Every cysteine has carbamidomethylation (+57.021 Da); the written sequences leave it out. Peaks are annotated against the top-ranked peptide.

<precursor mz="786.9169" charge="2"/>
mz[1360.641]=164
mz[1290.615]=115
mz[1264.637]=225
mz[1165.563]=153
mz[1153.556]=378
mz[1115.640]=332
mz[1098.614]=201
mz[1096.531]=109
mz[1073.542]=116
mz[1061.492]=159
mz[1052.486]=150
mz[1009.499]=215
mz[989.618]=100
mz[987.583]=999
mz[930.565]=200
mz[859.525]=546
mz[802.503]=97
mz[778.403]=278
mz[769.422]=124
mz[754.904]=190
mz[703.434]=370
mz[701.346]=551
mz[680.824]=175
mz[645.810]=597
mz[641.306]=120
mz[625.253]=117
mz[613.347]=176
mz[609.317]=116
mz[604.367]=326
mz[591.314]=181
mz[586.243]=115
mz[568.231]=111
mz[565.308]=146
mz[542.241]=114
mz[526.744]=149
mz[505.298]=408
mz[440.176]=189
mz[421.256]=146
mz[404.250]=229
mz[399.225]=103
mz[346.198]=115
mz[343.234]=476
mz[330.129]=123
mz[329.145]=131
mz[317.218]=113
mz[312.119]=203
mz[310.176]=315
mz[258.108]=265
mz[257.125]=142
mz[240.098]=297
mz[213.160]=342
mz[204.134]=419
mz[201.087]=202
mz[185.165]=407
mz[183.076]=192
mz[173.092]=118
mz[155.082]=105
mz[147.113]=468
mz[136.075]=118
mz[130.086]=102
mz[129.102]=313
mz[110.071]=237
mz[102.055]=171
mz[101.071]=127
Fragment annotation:
y1 +K	147.113
y2 +G	204.134
y3 +I	317.218
y4 +S	404.250
y5 +T	505.298
y6 +V	604.367
y7 +V	703.434
y8 +V	802.503
y9 +G	859.525
y10 +A	930.565
y11 +G	987.583
y12 +Q	1115.640
b2 +EA	201.087
b3 +E	330.129
b5 +QQ	586.243
y1-H2O	129.102
y1-NH3	130.086
y9-H2O^2+	421.256
y12-NH3	1098.614
y13-H2O^2+	613.347
b2-H2O	183.076
b3-H2O	312.119
b4-H2O	440.176
b5-H2O	568.231
b6-H2O	625.253
a1	102.055
a2	173.092
parent-NH3^2+	778.403
internal EQ-H2O	240.098
internal QQ	257.125
internal EQ	258.108
internal AEQ	329.145
immonium Q	101.071
Likeliest peptide: EAEQQGAGVVVTSIGK (99%)
Elemental formula: C66H113N19O25; Calculated monoisotopic mass: 1571.8155 Da; Precursor mass error: +2.4 ppm; Intensity explained: 56%; Bonds covered: 14 of 15; Stretches of unproven order: E1-A2
Probable co-eluting peptide: LGIHGSPTCELVYK/2 at m/z 787.41, with y2 310.176, b6 565.308, y8 1009.499, b10 1052.486, y9 1096.531, y10 1153.556, b11 1165.563, b12 1264.637, y11 1290.615

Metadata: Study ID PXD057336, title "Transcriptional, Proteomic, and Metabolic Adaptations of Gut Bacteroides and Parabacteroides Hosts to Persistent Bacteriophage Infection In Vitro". The enzyme used for digestion was trypsin. The peptide ions were fragmented by HCD; the mass spectrometer was Orbitrap Exploris 480.